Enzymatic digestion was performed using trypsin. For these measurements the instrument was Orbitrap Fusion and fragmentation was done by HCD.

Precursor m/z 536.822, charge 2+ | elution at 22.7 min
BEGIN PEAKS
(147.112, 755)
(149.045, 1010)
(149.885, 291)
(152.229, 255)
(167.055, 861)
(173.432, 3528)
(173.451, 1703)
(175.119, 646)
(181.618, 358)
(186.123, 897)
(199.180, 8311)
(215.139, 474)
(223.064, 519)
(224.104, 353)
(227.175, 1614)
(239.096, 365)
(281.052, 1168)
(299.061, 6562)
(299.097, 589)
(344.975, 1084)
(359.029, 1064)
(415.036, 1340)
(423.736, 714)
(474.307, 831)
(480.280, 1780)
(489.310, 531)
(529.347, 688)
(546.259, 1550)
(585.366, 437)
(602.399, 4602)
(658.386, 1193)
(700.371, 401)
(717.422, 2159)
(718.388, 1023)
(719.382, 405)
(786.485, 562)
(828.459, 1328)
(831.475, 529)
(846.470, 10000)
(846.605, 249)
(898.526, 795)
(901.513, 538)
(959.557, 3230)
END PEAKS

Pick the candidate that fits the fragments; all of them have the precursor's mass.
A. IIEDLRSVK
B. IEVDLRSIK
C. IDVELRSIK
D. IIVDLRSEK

Selected: A, IIEDLRSVK.

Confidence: firm
Assigned peaks:
m/z 147.112: y1
m/z 199.180: a2
m/z 227.175: b2
m/z 423.736: y7^2
m/z 480.280: y8^2
m/z 489.310: y4
m/z 585.366: y5-NH3
m/z 602.399: y5
m/z 717.422: y6
m/z 828.459: y7-H2O
m/z 846.470: y7
m/z 959.557: y8